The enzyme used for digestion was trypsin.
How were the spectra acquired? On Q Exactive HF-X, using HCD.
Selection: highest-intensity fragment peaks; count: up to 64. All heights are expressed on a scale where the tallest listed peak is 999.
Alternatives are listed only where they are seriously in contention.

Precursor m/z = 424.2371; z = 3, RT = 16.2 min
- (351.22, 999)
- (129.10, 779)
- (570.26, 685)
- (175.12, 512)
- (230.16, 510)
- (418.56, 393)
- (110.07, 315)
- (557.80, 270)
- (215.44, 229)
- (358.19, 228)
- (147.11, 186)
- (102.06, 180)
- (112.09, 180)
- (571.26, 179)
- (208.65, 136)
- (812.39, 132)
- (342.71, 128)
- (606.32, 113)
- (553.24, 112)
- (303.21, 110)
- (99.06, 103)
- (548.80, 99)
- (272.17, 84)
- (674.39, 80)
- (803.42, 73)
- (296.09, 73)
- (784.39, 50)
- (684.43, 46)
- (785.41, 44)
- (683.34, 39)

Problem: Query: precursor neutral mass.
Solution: Subtract 1.00728 from the m/z and multiply the result by 3: 1269.689 Da.

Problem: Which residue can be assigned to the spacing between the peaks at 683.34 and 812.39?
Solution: The difference is 129.05, which corresponds to glutamate (E), residue mass 129.04.

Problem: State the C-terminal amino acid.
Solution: R = arginine.

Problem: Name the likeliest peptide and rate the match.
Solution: RSNPDLEKRR (confidence 0.99)

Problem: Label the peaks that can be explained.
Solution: 102.06 immonium E | 112.09 immonium R-NH3 | 175.12 y1 | 230.16 y3²⁺ | 342.71 y5-NH3²⁺ | 351.22 y5²⁺ | 358.19 b3 | 418.56 precursor-NH3³⁺ | 548.80 b9²⁺ | 553.24 b5-NH3 | 557.80 y9²⁺ | 570.26 b5 | 683.34 b6 | 784.39 a7 | 812.39 b7